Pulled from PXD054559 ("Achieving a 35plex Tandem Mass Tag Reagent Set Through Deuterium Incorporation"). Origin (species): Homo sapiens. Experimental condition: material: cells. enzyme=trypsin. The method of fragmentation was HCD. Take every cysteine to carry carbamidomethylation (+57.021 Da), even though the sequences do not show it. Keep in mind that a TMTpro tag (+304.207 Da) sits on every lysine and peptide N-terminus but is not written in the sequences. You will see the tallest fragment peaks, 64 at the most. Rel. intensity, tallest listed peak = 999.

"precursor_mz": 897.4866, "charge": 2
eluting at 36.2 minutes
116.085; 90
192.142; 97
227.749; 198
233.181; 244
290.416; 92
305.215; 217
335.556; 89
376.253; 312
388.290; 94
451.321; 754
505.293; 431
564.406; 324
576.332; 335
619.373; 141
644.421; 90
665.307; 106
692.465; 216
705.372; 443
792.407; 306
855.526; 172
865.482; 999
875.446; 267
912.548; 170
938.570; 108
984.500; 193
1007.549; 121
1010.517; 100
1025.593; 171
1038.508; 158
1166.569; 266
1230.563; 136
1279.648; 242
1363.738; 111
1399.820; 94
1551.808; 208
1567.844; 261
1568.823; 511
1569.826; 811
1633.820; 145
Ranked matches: {"AEAESM[+15.9949]YQIK": 0.99}
Mods: oxidation on M6; Molecular formula: C66[13C]14H130N14[15N]4O25S; Share of listed intensity explained: 60%; Measured neutral mass: 1792.959 Da; Residues whose order the peaks leave open: none
Identified fragments:
451.321	y1 +K
564.406	y2 +I
692.465	y3 +Q
855.526	y4 +Y
376.253	b1 +A
505.293	b2 +E
576.332	b3 +A
705.372	b4 +E
792.407	b5 +S
1230.563	b8 +M[+15.9949]YQ
938.570	y5-CH4SO
1025.593	y6-CH4SO
875.446	b6-CH4SO
1038.508	b7-CH4SO
1166.569	b8-CH4SO
1279.648	b9-CH4SO
865.482	precursor-CH4SO++
305.215	intact tag